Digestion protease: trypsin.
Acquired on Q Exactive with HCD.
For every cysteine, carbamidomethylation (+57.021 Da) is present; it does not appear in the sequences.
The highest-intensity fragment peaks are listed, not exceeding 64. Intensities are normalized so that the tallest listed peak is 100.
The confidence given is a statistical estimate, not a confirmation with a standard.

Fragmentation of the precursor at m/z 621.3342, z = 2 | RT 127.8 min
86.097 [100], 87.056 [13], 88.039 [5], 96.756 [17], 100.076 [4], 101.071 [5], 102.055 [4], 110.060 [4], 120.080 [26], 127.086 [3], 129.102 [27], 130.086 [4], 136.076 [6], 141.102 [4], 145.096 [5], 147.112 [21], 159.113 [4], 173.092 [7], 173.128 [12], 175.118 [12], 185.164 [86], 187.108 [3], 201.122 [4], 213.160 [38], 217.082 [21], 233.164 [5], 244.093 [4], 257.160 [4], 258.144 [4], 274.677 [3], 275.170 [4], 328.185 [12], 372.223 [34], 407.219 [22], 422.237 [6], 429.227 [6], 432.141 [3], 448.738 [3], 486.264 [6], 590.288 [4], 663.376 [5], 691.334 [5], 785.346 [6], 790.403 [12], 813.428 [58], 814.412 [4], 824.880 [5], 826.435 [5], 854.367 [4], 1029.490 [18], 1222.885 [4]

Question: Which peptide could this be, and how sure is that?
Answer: IVDTPMVNPGAK - 99%

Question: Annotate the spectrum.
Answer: {"147.112": "y1", "275.170": "y3", "372.223": "y4", "486.264": "y5", "813.428": "y8", "407.219": "y8^2+", "1029.490": "y10", "213.160": "b2", "328.185": "b3", "429.227": "b4", "129.102": "y1-18", "130.086": "y1-17", "201.122": "y2-17", "257.160": "y3-18", "258.144": "y3-17", "448.738": "y9-18^2+", "185.164": "a2", "217.082": "internal DT", "86.097": "L/I immonium", "87.056": "N immonium", "88.039": "D immonium"}

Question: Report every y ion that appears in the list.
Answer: y1, y3, y4, y5, y8 and y10.

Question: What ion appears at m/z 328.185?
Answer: The identity of the m/z 328.185 peak is b3: the first 3 residues (IVD), charge 1+.

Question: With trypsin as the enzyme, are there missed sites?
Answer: Zero missed sites.